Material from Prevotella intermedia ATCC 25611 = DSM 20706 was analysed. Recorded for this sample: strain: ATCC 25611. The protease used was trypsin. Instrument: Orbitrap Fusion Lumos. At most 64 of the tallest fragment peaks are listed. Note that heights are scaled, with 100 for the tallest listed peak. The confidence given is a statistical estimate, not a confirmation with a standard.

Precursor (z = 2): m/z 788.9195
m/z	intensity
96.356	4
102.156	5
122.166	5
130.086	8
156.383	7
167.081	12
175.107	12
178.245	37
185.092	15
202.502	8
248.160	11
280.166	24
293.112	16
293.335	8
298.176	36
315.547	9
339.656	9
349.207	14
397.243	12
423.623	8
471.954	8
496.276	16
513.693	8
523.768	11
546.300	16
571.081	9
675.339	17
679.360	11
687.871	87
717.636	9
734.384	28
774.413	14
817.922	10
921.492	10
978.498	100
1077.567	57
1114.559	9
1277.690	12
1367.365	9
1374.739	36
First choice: TTPSIVGFVEGGERK (very strong, 99%)
Chemical formula: C69H113N19O23; Theoretical neutral mass: 1575.8257 Da; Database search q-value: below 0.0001; Protein: Chaperone protein DnaK (dnaK, A0A2G8I9B2); Location: 35-49; Species: Prevotella intermedia; Order not fixed by the main ion series: S4-I5, G11-K15
Annotated peaks:
96.356	4	unassigned
102.156	5	unassigned
122.166	5	unassigned
130.086	8	y1-17
156.383	7	unassigned
167.081	12	unassigned
175.107	12	a2
178.245	37	unassigned
185.092	15	b2-18
202.502	8	unassigned
248.160	11	unassigned
280.166	24	internal PSI-18
293.112	16	unassigned
293.335	8	unassigned
298.176	36	internal PSI
315.547	9	unassigned
339.656	9	unassigned
349.207	14	unassigned
397.243	12	internal PSIV
423.623	8	unassigned
471.954	8	unassigned
496.276	16	unassigned
513.693	8	unassigned
523.768	11	unassigned
546.300	16	y5
571.081	9	unassigned
675.339	17	y6
679.360	11	y13-17^2+
687.871	87	y13^2+
717.636	9	unassigned
734.384	28	unassigned
774.413	14	y7
817.922	10	unassigned
921.492	10	y8
978.498	100	y9
1077.567	57	y10
1114.559	9	unassigned
1277.690	12	y12
1367.365	9	unassigned
1374.739	36	y13